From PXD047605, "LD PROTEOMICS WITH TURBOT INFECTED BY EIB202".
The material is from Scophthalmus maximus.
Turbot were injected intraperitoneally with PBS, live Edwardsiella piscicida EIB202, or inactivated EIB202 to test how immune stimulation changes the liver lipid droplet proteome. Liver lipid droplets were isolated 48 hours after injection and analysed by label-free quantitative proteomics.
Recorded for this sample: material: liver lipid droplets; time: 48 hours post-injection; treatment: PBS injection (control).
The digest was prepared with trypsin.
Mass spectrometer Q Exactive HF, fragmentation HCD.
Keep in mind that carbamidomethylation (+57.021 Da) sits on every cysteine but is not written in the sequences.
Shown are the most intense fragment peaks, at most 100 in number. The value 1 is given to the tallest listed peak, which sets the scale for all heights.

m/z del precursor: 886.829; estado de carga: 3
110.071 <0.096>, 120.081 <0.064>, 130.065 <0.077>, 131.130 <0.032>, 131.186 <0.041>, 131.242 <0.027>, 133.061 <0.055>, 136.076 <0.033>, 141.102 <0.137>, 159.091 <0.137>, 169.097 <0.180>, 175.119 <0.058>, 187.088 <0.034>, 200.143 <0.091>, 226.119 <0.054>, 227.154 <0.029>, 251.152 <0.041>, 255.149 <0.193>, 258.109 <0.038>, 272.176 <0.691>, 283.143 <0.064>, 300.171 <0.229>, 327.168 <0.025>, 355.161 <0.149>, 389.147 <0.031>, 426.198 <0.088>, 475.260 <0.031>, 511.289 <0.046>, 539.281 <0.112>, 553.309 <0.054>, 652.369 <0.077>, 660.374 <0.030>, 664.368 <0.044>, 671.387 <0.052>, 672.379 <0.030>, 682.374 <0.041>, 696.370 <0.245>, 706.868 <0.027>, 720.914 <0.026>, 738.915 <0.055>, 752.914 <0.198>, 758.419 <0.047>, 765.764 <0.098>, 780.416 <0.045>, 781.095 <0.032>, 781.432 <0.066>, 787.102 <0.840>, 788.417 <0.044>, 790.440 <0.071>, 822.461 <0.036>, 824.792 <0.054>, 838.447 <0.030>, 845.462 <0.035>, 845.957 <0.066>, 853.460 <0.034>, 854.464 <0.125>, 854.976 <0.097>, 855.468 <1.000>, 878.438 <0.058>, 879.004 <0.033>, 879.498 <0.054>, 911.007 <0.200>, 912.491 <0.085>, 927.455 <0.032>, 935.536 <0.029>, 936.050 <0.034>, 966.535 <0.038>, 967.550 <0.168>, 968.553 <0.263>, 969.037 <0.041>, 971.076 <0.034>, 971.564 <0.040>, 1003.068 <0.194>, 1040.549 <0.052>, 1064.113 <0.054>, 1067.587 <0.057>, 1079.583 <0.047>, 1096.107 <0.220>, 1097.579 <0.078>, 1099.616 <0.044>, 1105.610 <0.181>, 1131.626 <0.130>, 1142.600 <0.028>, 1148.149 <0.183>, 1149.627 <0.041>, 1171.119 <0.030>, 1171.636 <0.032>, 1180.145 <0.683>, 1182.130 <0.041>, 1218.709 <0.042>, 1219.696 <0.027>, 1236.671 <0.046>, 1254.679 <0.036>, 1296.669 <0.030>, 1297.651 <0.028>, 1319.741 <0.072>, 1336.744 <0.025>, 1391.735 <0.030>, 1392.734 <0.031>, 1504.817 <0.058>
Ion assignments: 855.468: y8, 787.102: y22+++, 272.176: a2, 1180.145: y22++, 968.553: y9, 300.171: b2, 1096.107: y20++, 911.007: y16++, 1003.068: y18++, 1148.149: y22-CH4SO++, 1105.610: y10, 169.097: int. PA, 967.550: y17++, 355.161: int. PAGE, 141.102: int. PA-CO, 159.091: imm(W), 1131.626: y21++, 854.464: y15++, 539.281: int. PAGEAL, 110.071: imm(H), 426.198: int. PAGEA, 1319.741: y12, 790.440: y14++, 845.957: b15++, 781.432: y14-H2O++, 175.119: y1, 1067.587: y19++, 226.119: int. PAG, 553.309: y10++, 824.792: y23+++, 671.387: y6, 758.419: y7, 1079.583: b10, 1236.671: y23++, 1099.616: y21-CH4SO++, 1218.709: y11, 251.152: int. IH, 258.109: int. AGE, 822.461: y15-CH4SO++, 845.462: y15-H2O++, 971.076: y18-CH4SO++, 879.004: y16-CH4SO++, 1171.636: y22-NH3++, 475.260: y4, 838.447: b8, 660.374: y12++
Ranking: {"WLPAGEALLQM(ox)ITIHLPSPVTAQR": "probable"}
Theoretical neutral mass: 2657.4363 Da; Share of listed intensity explained: 71%; Precursor neutral mass: 2657.465 Da; Order not fixed by the main ion series: M11-I12, P19-V20, T21-Q23